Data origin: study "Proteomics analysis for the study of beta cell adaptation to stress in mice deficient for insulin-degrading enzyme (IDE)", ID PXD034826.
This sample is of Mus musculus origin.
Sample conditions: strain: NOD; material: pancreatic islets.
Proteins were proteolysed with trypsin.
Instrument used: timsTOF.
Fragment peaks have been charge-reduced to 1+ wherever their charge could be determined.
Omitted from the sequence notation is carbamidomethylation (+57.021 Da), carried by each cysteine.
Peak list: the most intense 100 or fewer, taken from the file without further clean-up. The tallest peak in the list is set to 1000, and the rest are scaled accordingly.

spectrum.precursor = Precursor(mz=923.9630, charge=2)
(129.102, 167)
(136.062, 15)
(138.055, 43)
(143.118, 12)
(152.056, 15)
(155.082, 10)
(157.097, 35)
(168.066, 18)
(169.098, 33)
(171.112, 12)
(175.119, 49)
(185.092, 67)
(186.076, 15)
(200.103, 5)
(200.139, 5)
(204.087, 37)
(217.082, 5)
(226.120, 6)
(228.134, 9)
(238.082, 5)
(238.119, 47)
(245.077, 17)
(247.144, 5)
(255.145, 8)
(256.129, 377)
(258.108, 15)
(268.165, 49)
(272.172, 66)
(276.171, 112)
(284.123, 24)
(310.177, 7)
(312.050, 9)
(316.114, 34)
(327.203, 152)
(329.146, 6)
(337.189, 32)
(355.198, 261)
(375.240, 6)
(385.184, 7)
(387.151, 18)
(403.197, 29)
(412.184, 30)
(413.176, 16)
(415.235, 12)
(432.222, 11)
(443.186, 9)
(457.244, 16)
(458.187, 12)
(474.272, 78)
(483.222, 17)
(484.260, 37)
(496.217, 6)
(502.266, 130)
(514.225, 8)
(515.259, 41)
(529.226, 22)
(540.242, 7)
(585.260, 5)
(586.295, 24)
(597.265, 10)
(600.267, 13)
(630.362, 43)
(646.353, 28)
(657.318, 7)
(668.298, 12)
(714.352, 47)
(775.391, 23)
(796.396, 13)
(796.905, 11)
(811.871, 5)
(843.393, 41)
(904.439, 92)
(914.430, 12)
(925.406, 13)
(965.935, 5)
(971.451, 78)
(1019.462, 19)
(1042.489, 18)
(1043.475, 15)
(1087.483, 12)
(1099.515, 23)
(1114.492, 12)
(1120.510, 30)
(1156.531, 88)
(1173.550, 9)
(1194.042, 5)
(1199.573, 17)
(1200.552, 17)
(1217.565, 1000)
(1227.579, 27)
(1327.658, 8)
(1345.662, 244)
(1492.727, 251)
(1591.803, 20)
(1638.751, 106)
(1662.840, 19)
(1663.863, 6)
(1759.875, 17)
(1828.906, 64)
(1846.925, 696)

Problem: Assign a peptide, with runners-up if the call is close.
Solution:
1. SPAVFKPTDEETIQER, 99%

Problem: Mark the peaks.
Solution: 143.12 is int(AV-CO), 157.10 is a2, 169.10 is int(PA), 171.11 is int(AV), 175.12 is y1, 185.09 is b2, 217.08 is int(TD), 228.13 is a3, 238.12 is b3-H2O, 245.08 is int(DE), 247.14 is int(VF), 256.13 is b3, 258.11 is int(QE), 268.17 is int(PAV), 276.17 is int(FK), 327.20 is a4, 337.19 is b4-H2O, 355.20 is b4, 375.24 is int(VFK), 415.24 is int(PAVF), 432.22 is y3, 474.27 is a5, 484.26 is b5-H2O, 502.27 is b5, 630.36 is b6, 646.35 is y5, 775.39 is y6, 796.40 is y13(2+), 904.44 is y7, 1019.46 is y8, 1120.51 is y9, 1217.57 is y10, 1327.66 is y11-H2O, 1345.66 is y11, 1492.73 is y12, 1591.80 is y13, 1662.84 is y14, 1759.88 is y15, 1846.93 is parent